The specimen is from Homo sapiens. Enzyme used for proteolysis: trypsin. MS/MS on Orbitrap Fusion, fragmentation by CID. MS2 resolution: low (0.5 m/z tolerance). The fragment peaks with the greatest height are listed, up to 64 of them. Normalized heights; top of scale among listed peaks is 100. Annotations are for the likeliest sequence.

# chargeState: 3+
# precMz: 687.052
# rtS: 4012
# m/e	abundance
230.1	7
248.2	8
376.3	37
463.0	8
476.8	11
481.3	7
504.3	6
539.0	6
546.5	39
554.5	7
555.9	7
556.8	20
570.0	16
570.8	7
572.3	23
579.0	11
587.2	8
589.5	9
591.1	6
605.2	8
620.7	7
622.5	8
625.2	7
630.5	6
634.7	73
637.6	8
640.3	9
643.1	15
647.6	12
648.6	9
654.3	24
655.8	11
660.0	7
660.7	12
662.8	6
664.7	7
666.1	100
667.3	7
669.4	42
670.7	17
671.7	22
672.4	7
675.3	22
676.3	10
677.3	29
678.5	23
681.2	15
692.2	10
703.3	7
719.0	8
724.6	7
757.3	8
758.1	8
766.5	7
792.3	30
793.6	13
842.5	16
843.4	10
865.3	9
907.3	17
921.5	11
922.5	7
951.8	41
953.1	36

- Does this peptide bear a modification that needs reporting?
  Yes. Modification(s): a TMT 6/10/11-plex tag on the N-terminus, acetylation on K12 and a TMT 6/10/11-plex tag on K13.

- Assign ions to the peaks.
  376.3: y1 +K(+229.16), 546.5: y2 +K(+42.01), 677.3: y3 +M, 792.3: y4 +D, 921.5: y5 +E, 554.5: y6++ +W, 865.3: b6, 476.8: b7++ +S, 570.0: b8++ +W, 634.7: b9++ +E, 692.2: b10++ +D, 757.3: b11++ +M, 842.5: b12++ +K(+42.01), 681.2: prec-H2O+++, 922.5: y5 isotope

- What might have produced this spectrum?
  (+229.16)-RPLPATSWEDMK(+42.01)K(+229.16), probability 0.99

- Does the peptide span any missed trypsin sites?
  It has none.

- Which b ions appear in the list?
  b6, b7, b8, b9, b10, b11 and b12.

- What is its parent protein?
  Zinc finger CCHC domain-containing protein 9 (ZCCHC9, Q8N567), residues 14 to 26.